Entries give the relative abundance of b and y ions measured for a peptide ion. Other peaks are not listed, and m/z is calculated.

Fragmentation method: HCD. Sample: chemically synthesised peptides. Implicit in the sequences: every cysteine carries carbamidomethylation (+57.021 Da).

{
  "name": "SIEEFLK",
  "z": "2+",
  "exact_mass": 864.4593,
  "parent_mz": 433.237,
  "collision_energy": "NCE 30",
  "m_z": [147.113, 201.123, 260.197, 407.265, 536.308, 665.350, 778.435],
  "ab": [22, 34, 20, 16, 14, 100, 2],
  "ion": ["y1", "b2", "y2", "y3", "y4", "y5", "y6"]
}

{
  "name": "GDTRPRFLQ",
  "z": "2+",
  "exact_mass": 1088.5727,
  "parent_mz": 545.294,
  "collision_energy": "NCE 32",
  "m_z": [147.076, 173.056, 260.160, 274.103, 330.695, 342.183, 408.746, 415.717, 430.204, 459.269, 472.259, 563.330, 660.383],
  "ab": [8, 1, 1, 1, 1, 2, 1, 1, 2, 100, 3, 1, 10],
  "ion": ["y1", "b2", "y2", "b3", "y5 2+", "b6 2+", "y6 2+", "b7 2+", "b4", "y7 2+", "b8 2+", "y4", "y5"]
}

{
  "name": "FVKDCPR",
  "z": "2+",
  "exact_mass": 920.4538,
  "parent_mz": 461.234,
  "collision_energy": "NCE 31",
  "m_z": [175.119, 247.144, 272.172, 338.166, 387.700, 432.202, 490.266, 547.229, 675.324, 774.393],
  "ab": [11, 12, 7, 54, 18, 38, 4, 52, 100, 10],
  "ion": ["y1", "b2", "y2", "y5 2+", "y6 2+", "y3", "b4", "y4", "y5", "y6"]
}

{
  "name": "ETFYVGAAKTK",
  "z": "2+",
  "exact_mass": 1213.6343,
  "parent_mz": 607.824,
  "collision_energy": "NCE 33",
  "m_z": [147.113, 231.098, 248.160, 288.179, 337.713, 376.255, 378.166, 419.245, 447.293, 492.779, 518.330, 541.229, 543.303, 575.351, 640.298, 674.420, 837.483, 984.551, 1068.536, 1085.599],
  "ab": [6, 19, 15, 1, 2, 17, 17, 4, 15, 5, 10, 4, 2, 100, 1, 62, 34, 16, 1, 1],
  "ion": ["y1", "b2", "y2", "y6 2+", "y7 2+", "y3", "b3", "y8 2+", "y4", "y9 2+", "y5", "b4", "y10 2+", "y6", "b5", "y7", "y8", "y9", "b10", "y10"]
}

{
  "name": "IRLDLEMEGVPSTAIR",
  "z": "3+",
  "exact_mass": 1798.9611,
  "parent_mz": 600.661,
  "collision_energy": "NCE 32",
  "m_z": [175.119, 270.192, 288.203, 322.690, 359.240, 370.719, 436.239, 460.288, 498.303, 500.760, 547.320, 611.388, 644.373, 740.430, 743.441, 800.462, 871.471, 929.505, 1000.513, 1057.535, 1060.546, 1156.603],
  "ab": [4, 1, 1, 29, 1, 1, 1, 5, 5, 2, 13, 4, 100, 22, 2, 10, 11, 3, 5, 43, 1, 8],
  "ion": ["y1", "b2", "y2", "y6 2+", "y3", "b6 2+", "b7 2+", "y4", "b4", "b8 2+", "y5", "b5", "y6", "b6", "y7", "y8", "b7", "y9", "b8", "b9", "y10", "b10"]
}

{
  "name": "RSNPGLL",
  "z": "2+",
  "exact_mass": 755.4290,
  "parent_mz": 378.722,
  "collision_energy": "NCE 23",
  "m_z": [132.102, 228.122, 244.140, 245.186, 256.632, 302.207, 313.174, 358.183, 399.260, 455.236, 512.258, 625.342],
  "ab": [38, 7, 1, 8, 19, 1, 1, 41, 4, 1, 100, 65],
  "ion": ["y1", "b4 2+", "b2", "y2", "b5 2+", "y3", "b6 2+", "b3", "y4", "b4", "b5", "b6"]
}

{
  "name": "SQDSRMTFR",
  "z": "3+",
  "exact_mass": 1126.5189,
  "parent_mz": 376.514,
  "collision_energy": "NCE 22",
  "m_z": [175.119, 212.121, 216.098, 287.633, 322.187, 331.125, 353.153, 355.692, 399.208, 423.235, 456.721, 520.751, 554.276, 574.258],
  "ab": [2, 1, 10, 1, 2, 2, 1, 1, 33, 2, 100, 19, 2, 1],
  "ion": ["y1", "y3 2+", "b2", "b5 2+", "y2", "b3", "b6 2+", "y5 2+", "y6 2+", "y3", "y7 2+", "y8 2+", "y4", "b5"]
}

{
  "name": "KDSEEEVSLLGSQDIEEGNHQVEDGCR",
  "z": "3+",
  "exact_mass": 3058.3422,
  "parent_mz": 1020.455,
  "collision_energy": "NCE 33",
  "m_z": [175.119, 244.129, 392.171, 507.198, 589.246, 636.241, 718.289, 735.309, 817.357, 863.368, 965.403, 1000.427, 1078.487, 1130.558, 1171.491, 1300.533],
  "ab": [29, 19, 100, 22, 18, 40, 20, 61, 25, 43, 31, 24, 22, 21, 34, 23],
  "ion": ["y1", "b2", "y3", "y4", "b5", "y5", "b6", "y6", "b7", "y7", "y17 2+", "y8", "y19 2+", "b10", "y10", "y11"]
}

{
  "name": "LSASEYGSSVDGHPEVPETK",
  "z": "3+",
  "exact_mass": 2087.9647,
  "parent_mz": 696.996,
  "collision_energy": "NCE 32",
  "m_z": [147.113, 201.123, 248.160, 272.160, 359.193, 377.203, 400.213, 468.743, 474.256, 488.235, 497.254, 554.767, 573.324, 604.301, 647.817, 691.333, 702.367, 719.844, 799.420, 801.376, 856.892, 865.897, 909.413, 944.932, 988.448, 993.500, 1108.527, 1207.595, 1294.627, 1381.659, 1438.681, 1601.744],
  "ab": [19, 32, 53, 4, 8, 3, 3, 3, 100, 4, 6, 6, 16, 7, 10, 17, 3, 55, 77, 51, 5, 10, 15, 11, 10, 13, 13, 6, 6, 4, 9, 3],
  "ion": ["y1", "b2", "y2", "b3", "b4", "y3", "y7 2+", "y8 2+", "y4", "b5", "y9 2+", "y10 2+", "y5", "y11 2+", "y12 2+", "y13 2+", "y6", "y14 2+", "y7", "y15 2+", "b17 2+", "y16 2+", "y17 2+", "y18 2+", "y19 2+", "y9", "y10", "y11", "y12", "y13", "y14", "y15"]
}

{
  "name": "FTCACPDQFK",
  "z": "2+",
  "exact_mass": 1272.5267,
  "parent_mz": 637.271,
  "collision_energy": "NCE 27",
  "m_z": [147.113, 249.123, 294.181, 397.679, 409.154, 422.240, 480.191, 513.213, 537.267, 563.736, 634.320, 640.222, 794.350, 865.387, 1025.418, 1126.466],
  "ab": [7, 36, 8, 4, 14, 10, 12, 60, 4, 28, 87, 6, 68, 68, 100, 14],
  "ion": ["y1", "b2", "y2", "y6 2+", "b3", "y3", "b4", "y8 2+", "y4", "y9 2+", "y5", "b5", "y6", "y7", "y8", "y9"]
}

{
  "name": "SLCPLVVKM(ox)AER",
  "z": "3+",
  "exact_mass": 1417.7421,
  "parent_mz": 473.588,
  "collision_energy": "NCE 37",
  "m_z": [175.119, 201.123, 304.162, 325.668, 361.154, 375.199, 375.202, 424.737, 481.279, 522.234, 529.805, 609.820, 650.329, 749.397, 848.466, 961.550],
  "ab": [93, 62, 11, 26, 7, 43, 43, 26, 26, 37, 45, 17, 73, 100, 59, 21],
  "ion": ["y1", "b2", "y2", "y5 2+", "b3", "y3", "y6 2+", "y7 2+", "y8 2+", "y4", "y9 2+", "y10 2+", "y5", "y6", "y7", "y8"]
}

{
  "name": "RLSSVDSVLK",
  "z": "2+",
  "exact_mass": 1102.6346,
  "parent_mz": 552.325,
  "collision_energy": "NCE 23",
  "m_z": [147.113, 260.197, 422.730, 446.297, 479.272, 543.325, 658.352, 745.384, 844.452, 957.536],
  "ab": [64, 62, 11, 78, 6, 60, 99, 25, 99, 100],
  "ion": ["y1", "y2", "b8 2+", "y4", "b9 2+", "b5", "b6", "b7", "b8", "b9"]
}